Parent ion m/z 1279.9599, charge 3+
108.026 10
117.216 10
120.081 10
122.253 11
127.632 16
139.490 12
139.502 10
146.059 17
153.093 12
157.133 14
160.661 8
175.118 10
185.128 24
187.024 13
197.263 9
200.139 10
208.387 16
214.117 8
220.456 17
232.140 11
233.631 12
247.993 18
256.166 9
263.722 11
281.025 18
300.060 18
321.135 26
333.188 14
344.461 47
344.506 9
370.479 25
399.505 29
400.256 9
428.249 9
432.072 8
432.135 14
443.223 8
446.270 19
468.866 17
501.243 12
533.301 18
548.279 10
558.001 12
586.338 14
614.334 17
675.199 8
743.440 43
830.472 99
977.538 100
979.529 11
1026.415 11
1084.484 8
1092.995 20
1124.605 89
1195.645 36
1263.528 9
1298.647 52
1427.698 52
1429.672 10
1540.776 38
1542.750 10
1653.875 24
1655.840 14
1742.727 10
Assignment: ALAMGGIFGGEHSGVNDETQNVLLECAFFSPLSITGR
Reliability: 99%
Mods: none | Monoisotopic mass: 3836.8502 Da | Bonds covered: 18 of 36 | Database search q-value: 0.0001 | Measured neutral mass: 3836.858 Da | Residues the ladder does not order: A1-L2, M4-G6, F8-V22, P31-L32
Ion assignments:
ion	m/z
y9	977.54
y8	830.47
y10	1124.61
y13	1427.70
y12	1298.65
y7	743.44
y14	1540.78
y11	1195.65
b2	185.13
y15	1653.88
b22^2+	1093.00
y4	446.27
y5	533.30
b7	614.33
y3	333.19
a7	586.34
a2	157.13
b6	501.24
y2	232.14
y1	175.12
immonium F	120.08
b3	256.17
TQNV internal	443.22
b22-17^2+	1084.48
VN internal	214.12

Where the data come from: Experimental condition: material: cell-free expression reaction (PURE system); time: 16 h at 37 °C; extract: tryptic digest. The peptides come from proteins digested with trypsin. The data come from Q Exactive.